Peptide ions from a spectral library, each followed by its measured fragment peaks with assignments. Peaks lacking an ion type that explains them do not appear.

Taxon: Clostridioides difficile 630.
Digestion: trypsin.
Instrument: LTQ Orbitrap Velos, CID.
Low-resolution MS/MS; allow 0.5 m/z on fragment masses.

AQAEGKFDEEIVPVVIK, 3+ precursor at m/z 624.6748
[200.1]=4[b2] [553.5]=21[b10 2+] [555.5]=24[y5] [556.5]=8[y5 13C] [585.3]=3[b6] [610.0]=22[b11 2+] [654.5]=22[y6] [655.6]=8[y6 13C] [659.6]=10[b12 2+] [737.3]=9[y13 2+]
[767.6]=12[y7] [768.6]=4[y7 13C] [801.8]=15[y14 2+] [837.3]=100[y15 2+] [847.5]=2[b8] [896.7]=2[y8] [1105.6]=7[b10] [1106.6]=4[b10 13C]
Est. probability: 0.99